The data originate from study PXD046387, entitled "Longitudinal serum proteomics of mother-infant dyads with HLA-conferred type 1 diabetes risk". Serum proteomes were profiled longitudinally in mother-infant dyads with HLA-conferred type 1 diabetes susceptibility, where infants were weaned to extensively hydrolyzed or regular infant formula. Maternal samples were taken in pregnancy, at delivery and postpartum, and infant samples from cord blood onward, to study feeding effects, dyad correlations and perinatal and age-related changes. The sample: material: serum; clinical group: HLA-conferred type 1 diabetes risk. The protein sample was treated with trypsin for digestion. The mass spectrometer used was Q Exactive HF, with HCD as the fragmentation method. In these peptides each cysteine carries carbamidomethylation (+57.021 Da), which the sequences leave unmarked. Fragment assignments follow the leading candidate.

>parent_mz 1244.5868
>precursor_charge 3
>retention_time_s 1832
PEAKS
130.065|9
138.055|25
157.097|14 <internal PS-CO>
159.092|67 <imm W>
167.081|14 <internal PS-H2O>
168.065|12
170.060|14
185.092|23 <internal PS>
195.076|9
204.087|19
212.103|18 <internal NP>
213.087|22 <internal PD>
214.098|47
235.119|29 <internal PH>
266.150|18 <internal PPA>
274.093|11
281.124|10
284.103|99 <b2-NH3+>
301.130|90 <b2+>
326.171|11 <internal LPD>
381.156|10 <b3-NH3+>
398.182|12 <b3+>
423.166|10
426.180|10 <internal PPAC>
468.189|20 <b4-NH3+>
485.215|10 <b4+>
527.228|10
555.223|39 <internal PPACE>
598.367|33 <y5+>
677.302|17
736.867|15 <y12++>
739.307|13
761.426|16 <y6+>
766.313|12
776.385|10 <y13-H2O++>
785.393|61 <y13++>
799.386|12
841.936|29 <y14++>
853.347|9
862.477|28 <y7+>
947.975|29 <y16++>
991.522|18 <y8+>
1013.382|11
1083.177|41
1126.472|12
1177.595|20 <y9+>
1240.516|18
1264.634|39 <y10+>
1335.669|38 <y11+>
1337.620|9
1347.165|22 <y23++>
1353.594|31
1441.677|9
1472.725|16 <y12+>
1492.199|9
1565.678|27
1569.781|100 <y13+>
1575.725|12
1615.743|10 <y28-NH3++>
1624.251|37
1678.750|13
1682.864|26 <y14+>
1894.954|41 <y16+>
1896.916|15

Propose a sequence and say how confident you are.
WNPSPPACEPNSCINLPDIPHASWETYPRPTK
Estimated confidence: 0.99

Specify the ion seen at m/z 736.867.
m/z 736.867 represents y12++, namely the last 12 residues (HASWETYPRPTK), charge 2+.

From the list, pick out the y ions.
y5, y6, y7, y8, y9, y10, y11, y12, y13, y14, y16 and y23.

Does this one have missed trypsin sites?
Missed sites: 0.

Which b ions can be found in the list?
b2, b3 and b4.